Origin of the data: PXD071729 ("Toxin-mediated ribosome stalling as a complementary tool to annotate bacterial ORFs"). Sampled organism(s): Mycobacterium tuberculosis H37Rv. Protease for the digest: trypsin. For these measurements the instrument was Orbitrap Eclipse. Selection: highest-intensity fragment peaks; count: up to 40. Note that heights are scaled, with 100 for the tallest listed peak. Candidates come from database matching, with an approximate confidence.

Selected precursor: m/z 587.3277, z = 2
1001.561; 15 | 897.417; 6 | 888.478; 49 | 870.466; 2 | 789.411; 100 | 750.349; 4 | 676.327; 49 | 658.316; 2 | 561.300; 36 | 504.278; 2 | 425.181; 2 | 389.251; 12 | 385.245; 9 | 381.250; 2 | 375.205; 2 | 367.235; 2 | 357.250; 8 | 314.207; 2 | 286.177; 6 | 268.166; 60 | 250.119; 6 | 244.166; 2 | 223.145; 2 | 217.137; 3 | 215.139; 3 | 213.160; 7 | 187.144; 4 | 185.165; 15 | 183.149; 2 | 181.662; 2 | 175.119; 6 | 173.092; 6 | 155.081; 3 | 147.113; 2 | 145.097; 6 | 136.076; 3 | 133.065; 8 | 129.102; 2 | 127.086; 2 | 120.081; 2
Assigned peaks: 175.119 -> y1 +R, 389.251 -> y3 +TL, 504.278 -> y4 +D, 561.300 -> y5 +G, 676.327 -> y6 +D, 789.411 -> y7 +L, 888.478 -> y8 +V, 1001.561 -> y9 +L, 173.092 -> b2 +AT, 286.177 -> b3 +L, 385.245 -> b4 +V, 658.316 -> y6-H2O, 870.466 -> y8-H2O, 155.081 -> b2-H2O, 268.166 -> b3-H2O, 367.235 -> b4-H2O, 145.097 -> a2, 357.250 -> a4, 185.165 -> int(LV-CO), 187.144 -> int(TL-CO), 213.160 -> int(LV), 215.139 -> int(TL), 314.207 -> int(TLV)
First choice: ATLVLDGDTLR
Confidence in the match: 99%
Calculated monoisotopic mass: 1172.6401 Da | Precursor mass error: +0.6 ppm | Bond coverage: 8 of 10 | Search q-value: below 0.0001 | From protein: Uncharacterized protein (Rv0613c, I6Y897) | Precursor neutral mass: 1172.641 Da | Residues the ladder does not order: A1-T2, T9-L10